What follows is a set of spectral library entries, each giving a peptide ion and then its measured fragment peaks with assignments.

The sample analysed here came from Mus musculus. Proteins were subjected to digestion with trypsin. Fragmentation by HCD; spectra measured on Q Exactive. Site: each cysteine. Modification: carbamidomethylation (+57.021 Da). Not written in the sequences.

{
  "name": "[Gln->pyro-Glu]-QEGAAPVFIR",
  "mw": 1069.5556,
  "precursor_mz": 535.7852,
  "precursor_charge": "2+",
  "mz": [74.0603, 84.0446, 84.0810, 86.0966, 87.0442, 88.0395, 89.0598, 101.0708, 102.0548, 104.1069, 110.0711, 112.0868, 115.0864, 120.0805, 129.0655, 129.1018, 130.0646, 130.0858, 133.0855, 136.0751, 141.1015, 147.1122, 155.0809, 158.0921, 169.0965, 169.1329, 173.1277, 175.1183, 179.1171, 183.1487, 187.1435, 195.0758, 197.1277, 199.1800, 201.1220, 213.0866, 215.1384, 233.1641, 241.0810, 261.1590, 270.1072, 276.1660, 288.2019, 298.1025, 302.8804, 316.1992, 323.1344, 324.1175, 341.1447, 344.1958, 369.1393, 418.2444, 435.2703, 435.7484, 462.2105, 476.2462, 526.2702, 590.2693, 591.2704, 614.3649, 631.3909, 702.4282, 773.4483, 830.4816],
  "rel": [4, 18, 16, 85, 3, 3, 5, 9, 10, 4, 13, 3, 3, 27, 6, 17, 5, 6, 4, 12, 4, 11, 4, 4, 4, 14, 11, 31, 3, 3, 4, 3, 14, 5, 8, 4, 6, 3, 18, 3, 10, 4, 6, 49, 4, 20, 4, 5, 35, 9, 36, 4, 22, 3, 3, 3, 4, 3, 5, 5, 100, 23, 4, 3],
  "ann": ["", "a1", "", "immonium L/I", "", "", "", "immonium Q", "immonium E", "", "", "immonium R-NH3", "", "immonium F", "int. GA", "", "", "", "", "", "int. AP-CO", "", "", "y1-NH3", "int. AP", "int. PV-CO", "", "y1", "", "", "", "", "int. PV", "", "", "a2", "", "int. FI-CO", "b2", "int. FI", "a3", "", "y2", "b3", "", "y5(2+)", "", "", "a4", "int. PVF", "b4", "y3-NH3", "y3", "", "", "", "", "", "", "y5-NH3", "y5", "y6", "", "y8"]
}
Chance of being right: 99%